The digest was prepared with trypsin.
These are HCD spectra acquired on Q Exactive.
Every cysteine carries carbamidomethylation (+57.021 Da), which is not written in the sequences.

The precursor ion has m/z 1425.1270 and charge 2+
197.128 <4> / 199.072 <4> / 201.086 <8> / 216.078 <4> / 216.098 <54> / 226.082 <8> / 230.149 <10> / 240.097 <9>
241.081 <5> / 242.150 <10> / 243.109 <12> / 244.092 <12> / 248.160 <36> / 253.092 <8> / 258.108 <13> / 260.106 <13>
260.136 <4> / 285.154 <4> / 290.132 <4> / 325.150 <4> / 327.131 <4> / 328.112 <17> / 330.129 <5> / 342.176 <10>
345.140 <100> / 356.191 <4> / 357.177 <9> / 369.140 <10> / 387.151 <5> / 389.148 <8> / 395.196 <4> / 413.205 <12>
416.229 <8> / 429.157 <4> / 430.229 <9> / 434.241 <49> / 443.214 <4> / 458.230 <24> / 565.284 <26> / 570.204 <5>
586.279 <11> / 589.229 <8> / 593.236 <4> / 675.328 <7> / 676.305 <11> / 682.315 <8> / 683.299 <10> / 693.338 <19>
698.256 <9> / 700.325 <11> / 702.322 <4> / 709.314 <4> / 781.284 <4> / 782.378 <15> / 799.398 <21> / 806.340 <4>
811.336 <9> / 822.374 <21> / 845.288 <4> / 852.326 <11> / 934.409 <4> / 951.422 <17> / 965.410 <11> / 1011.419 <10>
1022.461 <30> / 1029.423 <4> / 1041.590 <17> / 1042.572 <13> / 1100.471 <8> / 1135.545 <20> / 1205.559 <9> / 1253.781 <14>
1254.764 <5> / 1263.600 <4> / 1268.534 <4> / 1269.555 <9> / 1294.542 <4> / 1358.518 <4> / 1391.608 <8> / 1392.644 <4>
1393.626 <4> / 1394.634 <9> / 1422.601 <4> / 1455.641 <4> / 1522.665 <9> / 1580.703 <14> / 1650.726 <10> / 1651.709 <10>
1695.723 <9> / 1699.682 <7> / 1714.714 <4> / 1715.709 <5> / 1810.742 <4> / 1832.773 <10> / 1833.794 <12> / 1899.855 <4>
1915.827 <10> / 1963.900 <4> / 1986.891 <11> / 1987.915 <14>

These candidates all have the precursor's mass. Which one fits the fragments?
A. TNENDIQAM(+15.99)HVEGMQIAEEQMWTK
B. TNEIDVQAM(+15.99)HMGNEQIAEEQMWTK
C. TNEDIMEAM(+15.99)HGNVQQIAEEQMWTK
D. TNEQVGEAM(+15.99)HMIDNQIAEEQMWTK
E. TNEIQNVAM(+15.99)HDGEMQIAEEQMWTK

TNEIQNVAM(+15.99)HDGEMQIAEEQMWTK, choice E.

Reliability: 99%
Peak annotations: 248.160 y2+ +TK; 434.241 y3+ +W; 565.284 y4+ +M; 693.338 y5+ +Q; 822.374 y6+ +E; 951.422 y7+ +E; 1022.461 y8+ +A; 1135.545 y9+ +I; 1263.600 y10+ +Q; 1394.634 y11+ +M; 1580.703 y13+ +GE; 1695.723 y14+ +D; 1832.773 y15+ +H; 216.098 b2+ +TN; 345.140 b3+ +E; 458.230 b4+ +I; 586.279 b5+ +Q; 700.325 b6+ +N; 799.398 b7+ +V; 1269.555 b11+; 1714.714 b15+; 230.149 y2-H2O+; 416.229 y3-H2O+; 675.328 y5-H2O+; 676.305 y5-NH3+; 934.409 y7-NH3+; 1915.827 y16-CH4SO+; 199.072 b2-NH3+; 327.131 b3-H2O+; 328.112 b3-NH3+; 682.315 b6-H2O+; 683.299 b6-NH3+; 782.378 b7-NH3+; 1205.559 b11-CH4SO+; 1391.608 b13-CH4SO+; 1522.665 b14-CH4SO+; 1650.726 b15-CH4SO+; 430.229 a4+; 201.086 internal AE; 226.082 internal NE-H2O; 240.097 internal EQ-H2O; 242.150 internal IQ; 243.109 internal QN; 244.092 internal NE; 253.092 internal HD; 258.108 internal EQ; 260.106 internal MQ; 285.154 internal NVA; 330.129 internal AEE; 342.176 internal QNV; 356.191 internal IQN; 357.177 internal NEI; 369.140 internal EEQ-H2O; 387.151 internal EEQ; 389.148 internal EMQ; 443.214 internal IAEE; 1715.709 b15+ M+1